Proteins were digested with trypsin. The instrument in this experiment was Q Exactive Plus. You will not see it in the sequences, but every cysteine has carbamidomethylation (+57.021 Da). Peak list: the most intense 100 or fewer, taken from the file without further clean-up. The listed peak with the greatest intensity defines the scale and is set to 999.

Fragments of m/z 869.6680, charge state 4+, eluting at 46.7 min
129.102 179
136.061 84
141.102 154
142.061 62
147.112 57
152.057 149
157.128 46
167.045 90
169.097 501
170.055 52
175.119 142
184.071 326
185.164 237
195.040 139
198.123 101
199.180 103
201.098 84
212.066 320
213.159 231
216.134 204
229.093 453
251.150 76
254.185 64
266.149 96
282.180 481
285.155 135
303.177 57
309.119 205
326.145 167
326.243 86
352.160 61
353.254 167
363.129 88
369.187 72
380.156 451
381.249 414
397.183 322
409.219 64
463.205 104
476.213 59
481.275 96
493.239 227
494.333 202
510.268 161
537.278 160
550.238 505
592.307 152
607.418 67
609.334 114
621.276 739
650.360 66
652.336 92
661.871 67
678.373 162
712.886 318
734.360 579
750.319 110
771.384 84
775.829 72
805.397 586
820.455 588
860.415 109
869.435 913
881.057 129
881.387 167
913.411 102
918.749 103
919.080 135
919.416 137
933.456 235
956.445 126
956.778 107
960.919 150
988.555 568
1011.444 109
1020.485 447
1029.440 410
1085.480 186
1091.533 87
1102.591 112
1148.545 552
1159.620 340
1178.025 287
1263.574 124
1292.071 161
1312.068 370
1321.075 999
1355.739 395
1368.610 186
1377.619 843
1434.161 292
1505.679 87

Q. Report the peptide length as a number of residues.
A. 32 residues long.

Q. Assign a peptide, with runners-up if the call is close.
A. NNPAIVIIGNNGQIHYDHQNDGASQALASCQR
Match confidence: 0.99

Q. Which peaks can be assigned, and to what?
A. 141.102: int(PA-CO); 169.097: int(PA); 175.119: y1; 185.164: int(IV-CO); 201.098: a2; 212.066: b2-NH3; 213.159: int(IV); 229.093: b2; 251.150: int(IH); 282.180: int(PAI); 285.155: int(IGN); 303.177: y2; 309.119: b3-NH3; 326.145: b3; 326.243: int(IVI); 369.187: a4; 380.156: b4-NH3; 381.249: int(PAIV); 397.183: b4; 463.205: y3; 493.239: b5-NH3; 494.333: int(PAIVI); 510.268: b5; 550.238: y4; 592.307: b6-NH3; 607.418: int(PAIVII); 609.334: b6; 621.276: y5; 734.360: y6; 805.397: y7; 881.057: y24+++; 881.387: y24+++ isotope; 918.749: y25+++; 919.080: y25+++ isotope; 919.416: y25+++ 2nd isotope; 933.456: y8; 956.445: y26+++; 956.778: y26+++ isotope; 960.919: y17++; 988.555: b10-H2O; 1020.485: y9; 1029.440: y18++; 1091.533: y10; 1102.591: b11-H2O; 1148.545: y11; 1159.620: b12-H2O; 1263.574: y12; 1312.068: y24-H2O++; 1321.075: y24++; 1368.610: y25-H2O++; 1377.619: y13; 1434.161: y26++; 1505.679: y14

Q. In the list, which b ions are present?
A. b2, b3, b4, b5 and b6.

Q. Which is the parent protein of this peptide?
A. Protein ERGIC-53 (LMAN1, P49257), residues 161 to 192.

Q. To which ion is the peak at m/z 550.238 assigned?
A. The peak at m/z 550.238 belongs to y4, i.e. the last 4 residues (SCQR), charge 1+.

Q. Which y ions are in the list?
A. y1, y2, y3, y4, y5, y6, y7, y8, y9, y10, y11, y12, y13, y14, y17, y18, y24, y25 and y26.